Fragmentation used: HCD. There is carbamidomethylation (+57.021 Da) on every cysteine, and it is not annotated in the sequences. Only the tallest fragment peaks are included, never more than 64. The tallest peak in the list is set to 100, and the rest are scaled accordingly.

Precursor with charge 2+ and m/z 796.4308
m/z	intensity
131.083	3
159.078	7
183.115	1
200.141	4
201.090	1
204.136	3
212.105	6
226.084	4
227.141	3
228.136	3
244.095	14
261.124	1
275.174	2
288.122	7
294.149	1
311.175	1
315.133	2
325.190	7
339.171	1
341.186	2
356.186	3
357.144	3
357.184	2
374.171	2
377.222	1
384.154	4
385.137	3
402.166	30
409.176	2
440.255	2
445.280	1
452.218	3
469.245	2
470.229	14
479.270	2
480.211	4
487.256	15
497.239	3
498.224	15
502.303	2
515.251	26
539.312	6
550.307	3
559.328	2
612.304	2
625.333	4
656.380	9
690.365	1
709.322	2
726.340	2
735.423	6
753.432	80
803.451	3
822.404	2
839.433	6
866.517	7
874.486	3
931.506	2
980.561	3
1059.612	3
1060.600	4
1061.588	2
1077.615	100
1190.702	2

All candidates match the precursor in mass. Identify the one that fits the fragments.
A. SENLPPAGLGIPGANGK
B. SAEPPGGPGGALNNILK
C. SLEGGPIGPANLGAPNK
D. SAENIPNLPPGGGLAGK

The answer is D. Ion types: b and y; matched: 2 for A, 2 for B, 0 for C and 19 for D.

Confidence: firm, 99%
Labelled peaks: a2 at 131.08; b2 at 159.08; internal-NI-28 at 200.14; internal-AE at 201.09; y2 at 204.14; internal-PN at 212.11; internal-EN-18 at 226.08; internal-NI at 228.14; internal-EN at 244.10; y3 at 275.17; b3 at 288.12; internal-AEN at 315.13; internal-NIP at 325.19; a4 at 374.17; y9^2 at 377.22; b4-18 at 384.15; b4-17 at 385.14; b4 at 402.17; y5 at 445.28; a5 at 487.26; b5-18 at 497.24; b5-17 at 498.22; y6 at 502.30; b5 at 515.25; y12^2 at 539.31; y7 at 559.33; b6 at 612.30; y8 at 656.38; b7-17 at 709.32; y9 at 753.43; b8-17 at 822.40; b8 at 839.43; y10 at 866.52; y11 at 980.56; y12 at 1077.62; y13 at 1190.70